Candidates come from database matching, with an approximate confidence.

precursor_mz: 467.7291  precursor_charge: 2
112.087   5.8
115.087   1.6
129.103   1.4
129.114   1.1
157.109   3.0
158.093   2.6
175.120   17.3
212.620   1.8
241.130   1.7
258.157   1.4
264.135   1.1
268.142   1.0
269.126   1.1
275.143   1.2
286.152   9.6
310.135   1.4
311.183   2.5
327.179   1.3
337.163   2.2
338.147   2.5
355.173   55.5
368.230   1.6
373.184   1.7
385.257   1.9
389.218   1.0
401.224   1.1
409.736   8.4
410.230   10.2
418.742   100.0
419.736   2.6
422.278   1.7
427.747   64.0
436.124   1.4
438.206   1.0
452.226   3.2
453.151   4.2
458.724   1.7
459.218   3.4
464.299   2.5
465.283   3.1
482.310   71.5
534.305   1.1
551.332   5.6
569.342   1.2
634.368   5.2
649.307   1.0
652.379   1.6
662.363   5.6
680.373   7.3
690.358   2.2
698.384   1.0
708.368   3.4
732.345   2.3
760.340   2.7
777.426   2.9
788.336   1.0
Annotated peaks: prec-H3PO4(2+) 418.742, y4 482.310, b3-H3PO4 355.173, y1 175.120, b2 286.152, y6-H3PO4 680.373, imm. R-NH3 112.087, y5-H3PO4 551.332, b6-H3PO4 662.363, b3 453.151, prec-NH3(2+) 459.218, b4-H3PO4 452.226, y4-NH3 465.283, y1-H2O 157.109, b6 760.340, y1-NH3 158.093, y4-H2O 464.299, a6 732.345, y3 385.257, prec-H2O(2+) 458.724, y3-NH3 368.230, a2 258.157, b3-NH3 436.124, b5-H3PO4(2+) 275.143, b2-NH3 269.126, a1 129.114, b2-H2O 268.142, y5 649.307
ID: RES(ph)PPLR
Confidence: 99%
Also possible: -
Mods: phosphorylation on S3; Elemental formula: C36H64N13O14P; Explained intensity: 71%; Backbone bonds with an ion: 4 of 6; Precursor neutral mass: 933.444 Da; Stretches of unproven order: R1-E2, P5-L6

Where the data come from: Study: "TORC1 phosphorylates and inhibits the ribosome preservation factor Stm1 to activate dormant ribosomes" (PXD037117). The study covers Saccharomyces cerevisiae and Homo sapiens. Experimental condition: extract: phosphopeptides (Fe(III)-IMAC enrichment). Mass spectrometer used: Orbitrap Fusion Lumos.